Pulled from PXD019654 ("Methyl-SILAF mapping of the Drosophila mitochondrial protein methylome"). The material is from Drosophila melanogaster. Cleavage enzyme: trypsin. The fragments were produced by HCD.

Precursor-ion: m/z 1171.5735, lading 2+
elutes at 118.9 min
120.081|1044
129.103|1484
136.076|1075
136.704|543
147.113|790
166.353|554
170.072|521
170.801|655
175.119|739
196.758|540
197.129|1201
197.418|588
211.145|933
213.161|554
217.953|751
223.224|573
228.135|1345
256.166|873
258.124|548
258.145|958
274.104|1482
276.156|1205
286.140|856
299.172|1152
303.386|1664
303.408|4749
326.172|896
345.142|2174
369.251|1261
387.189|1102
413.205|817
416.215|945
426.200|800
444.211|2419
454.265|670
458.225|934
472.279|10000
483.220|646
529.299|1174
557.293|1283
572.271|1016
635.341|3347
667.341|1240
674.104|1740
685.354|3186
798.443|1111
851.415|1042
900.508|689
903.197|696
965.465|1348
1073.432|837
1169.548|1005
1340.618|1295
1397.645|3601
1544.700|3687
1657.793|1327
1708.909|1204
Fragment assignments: 147.11 [y1 +K], 276.16 [y2 +E], 472.28 [y4 +PV], 635.34 [y5 +Y], 851.42 [y7 +SE], 965.47 [y8 +N], 1169.55 [y10 +GF], 1340.62 [y12 +GN], 1397.65 [y13 +G], 1544.70 [y14 +F], 1657.79 [y15 +I], 387.19 [b4], 458.23 [b5 +A], 557.29 [b6 +V], 685.35 [b7 +Q], 798.44 [b8 +I], 129.10 [y1-H2O], 258.15 [y2-H2O], 454.27 [y4-H2O], 667.34 [b7-H2O], 529.30 [a6], 197.13 [internal PV], 228.14 [internal VQ], 274.10 [internal ASD], 286.14 [internal DAV], 299.17 [internal AVQ], 326.17 [internal PVE], 345.14 [internal ASDA], 120.08 [imm(F)], 136.08 [imm(Y)]
Assignment: IASDAVQIFGGNGFNSEYPVEK (0.99)
Mods: none
Elemental formula: C105H156N26O35
Mass error: +4.2 ppm
Share of listed intensity explained: 66%
Cleavages seen: 14 of 21
From protein: Medium-chain specific acyl-CoA dehydrogenase, mitochondrial (Mcad, Q9VSA3)
Location: 364-385
Protein's organism: Drosophila melanogaster
Measured neutral mass: 2341.132 Da